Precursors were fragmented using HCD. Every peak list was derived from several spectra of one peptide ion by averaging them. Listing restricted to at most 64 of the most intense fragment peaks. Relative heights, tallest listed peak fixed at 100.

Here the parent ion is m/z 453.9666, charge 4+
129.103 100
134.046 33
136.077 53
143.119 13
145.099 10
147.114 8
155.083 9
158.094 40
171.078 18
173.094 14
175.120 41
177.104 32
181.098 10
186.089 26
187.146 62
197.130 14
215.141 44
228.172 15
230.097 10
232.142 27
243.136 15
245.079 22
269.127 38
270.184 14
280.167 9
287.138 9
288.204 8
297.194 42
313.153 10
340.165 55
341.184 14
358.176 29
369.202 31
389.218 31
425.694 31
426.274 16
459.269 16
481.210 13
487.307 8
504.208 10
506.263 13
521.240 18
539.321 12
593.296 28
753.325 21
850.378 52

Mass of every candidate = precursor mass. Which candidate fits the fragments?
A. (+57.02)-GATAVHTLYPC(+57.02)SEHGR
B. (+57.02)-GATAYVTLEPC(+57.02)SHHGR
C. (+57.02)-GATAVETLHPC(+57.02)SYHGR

It is B, (+57.02)-GATAYVTLEPC(+57.02)SHHGR. The matched b and y ions number 6 for A, 12 for B and 6 for C.

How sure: 99%
Annotated peaks: imm(Y) (136.077), internal AT-CO (145.099), internal AT-H2O (155.083), a2 (158.094), internal AT (173.094), y1 (175.120), b2 (186.089), internal TL-CO (187.146), internal TL-H2O (197.130), internal TL (215.141), y2 (232.142), internal LE (243.136), b3-H2O (269.127), b3 (287.138), b4-H2O (340.165), b4 (358.176), y3 (369.202), y7(2+) (425.694), y8-H2O(2+) (481.210), y4 (506.263), b5 (521.240), y5 (593.296), y6 (753.325), y7 (850.378)